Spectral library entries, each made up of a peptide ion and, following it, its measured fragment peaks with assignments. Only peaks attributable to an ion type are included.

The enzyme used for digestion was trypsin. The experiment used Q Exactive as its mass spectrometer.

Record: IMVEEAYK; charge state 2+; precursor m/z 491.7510
102.055 <69> "immonium E"; 104.053 <162> "immonium M"; 129.102 <274> "y1-H2O"; 130.086 <137> "y1-NH3"; 136.076 <249> "immonium Y";
147.113 <371> "y1"; 201.123 <242> "internal VE-CO"; 203.121 <242> "internal MV-CO"; 217.137 <1000> "a2"; 229.119 <375> "internal VE";
231.117 <58> "internal MV"; 245.132 <129> "b2"; 259.092 <176> "internal EE"; 310.177 <463> "y2"; 312.120 <92> "internal EEA-H2O";
330.129 <113> "internal EEA"; 358.161 <223> "internal VEE"; 381.215 <325> "y3"; 429.197 <67> "internal VEEA"; 510.256 <209> "y4";
639.300 <233> "y5"; 738.363 <498> "y6"; 869.404 <134> "y7"
ID confidence: 99%

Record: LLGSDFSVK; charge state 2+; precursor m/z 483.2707
120.081 <429> "immonium F"; 129.103 <212> "y1-H2O"; 130.087 <186> "y1-NH3"; 147.113 <277> "y1"; 159.113 <77> "internal SV-CO";
187.108 <28> "internal SV"; 199.181 <1000> "a2"; 227.176 <114> "b2"; 235.108 <144> "internal FS"; 242.077 <140> "internal GSD-H2O";
246.182 <177> "y2"; 260.089 <145> "internal GSD"; 263.102 <28> "internal DF"; 332.125 <96> "internal SDF-H2O"; 333.214 <257> "y3";
350.136 <82> "internal SDF"; 407.156 <57> "internal GSDF"; 480.283 <256> "y4"; 595.306 <30> "y5"; 682.336 <32> "y6";
721.351 <44> "y7-H2O"; 739.364 <738> "y7"; 852.450 <180> "y8"
ID confidence: 99%

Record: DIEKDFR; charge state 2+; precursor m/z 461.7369
102.056 <61> "immonium E"; 120.081 <166> "immonium F"; 158.093 <47> "y1-NH3"; 175.119 <178> "y1"; 201.124 <1000> "a2";
305.162 <60> "y2-NH3"; 322.188 <902> "y2"; 355.162 <38> "internal EKD-H2O"; 373.174 <39> "internal EKD"; 437.215 <99> "y3";
565.312 <147> "y4"; 676.343 <176> "y5-H2O"; 677.332 <48> "y5-NH3"; 694.355 <341> "y5"
ID confidence: 99%

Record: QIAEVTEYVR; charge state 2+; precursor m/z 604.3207
101.071 <49> "a1"; 102.056 <109> "immonium E"; 136.076 <182> "immonium Y"; 158.092 <40> "y1-NH3"; 173.092 <58> "internal AE-CO";
175.119 <258> "y1"; 201.087 <305> "internal AE"; 201.123 <65> "internal VT"; 214.155 <493> "a2"; 224.139 <154> "b2-H2O";
231.098 <60> "internal TE"; 242.150 <47> "b2"; 257.161 <47> "y2-NH3"; 274.187 <43> "y2"; 293.113 <43> "internal EY";
296.160 <111> "b3-NH3"; 394.161 <47> "internal TEY"; 420.226 <65> "y3-NH3"; 424.219 <44> "b4-H2O"; 437.252 <184> "y3";
493.228 <39> "internal VTEY"; 566.293 <95> "y4"; 595.311 <50> "prec-H2O^2+"; 667.342 <492> "y5"; 766.411 <448> "y6";
877.435 <68> "y7-H2O"; 895.450 <226> "y7"; 966.490 <1000> "y8"; 1079.566 <41> "y9"
ID confidence: 99%

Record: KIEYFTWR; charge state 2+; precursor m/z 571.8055
101.108 <63> "a1"; 120.082 <236> "immonium F"; 136.076 <145> "immonium Y"; 175.119 <260> "y1"; 214.192 <43> "a2";
215.140 <64> "internal IE-CO"; 224.177 <63> "b2-H2O"; 243.134 <85> "internal IE"; 260.140 <49> "internal TW-CO"; 265.120 <59> "internal EY-CO";
288.135 <84> "internal TW"; 293.113 <68> "internal EY"; 344.172 <134> "y2-NH3"; 361.200 <66> "y2"; 445.222 <64> "y3-NH3";
462.247 <76> "y3"; 609.317 <166> "y4"; 772.381 <400> "y5"; 883.417 <74> "y6-H2O"; 901.422 <1000> "y6";
1014.508 <465> "y7"
ID confidence: 99%

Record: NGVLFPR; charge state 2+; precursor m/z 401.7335
120.081 <243> "immonium F"; 144.077 <238> "a2"; 158.093 <172> "y1-NH3"; 172.072 <468> "b2"; 175.120 <552> "y1";
255.146 <457> "y2-NH3"; 271.141 <129> "b3"; 272.172 <441> "y2"; 419.240 <392> "y3"; 532.326 <1000> "y4";
631.397 <148> "y5"; 688.411 <300> "y6"
ID confidence: 99%